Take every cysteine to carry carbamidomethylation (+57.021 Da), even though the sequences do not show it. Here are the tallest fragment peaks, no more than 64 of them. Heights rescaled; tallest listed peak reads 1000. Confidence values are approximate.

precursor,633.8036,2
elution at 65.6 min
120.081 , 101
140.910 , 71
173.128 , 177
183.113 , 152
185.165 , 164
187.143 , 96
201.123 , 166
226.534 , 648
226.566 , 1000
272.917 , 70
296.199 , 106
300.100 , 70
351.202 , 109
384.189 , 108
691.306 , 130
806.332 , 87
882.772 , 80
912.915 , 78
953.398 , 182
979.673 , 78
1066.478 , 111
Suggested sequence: VTLFDGSYHEV
Probability: 0.99
Elemental formula: C58H83N13O19; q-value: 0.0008; Order taken from the database: V1-T2, G6-Y8, H9-V11
Annotation: 120.081 -> imm F, 173.128 -> a(2), 183.113 -> b(2)-H2O, 201.123 -> b(2), 296.199 -> b(3)-H2O, 384.189 -> y(3), 691.306 -> y(6), 806.332 -> y(7), 953.398 -> y(8), 1066.478 -> y(9)

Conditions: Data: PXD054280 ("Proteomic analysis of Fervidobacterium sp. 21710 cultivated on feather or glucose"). The protein sample was treated with trypsin for digestion. Measurements were performed with Orbitrap Exploris 480 as the instrument.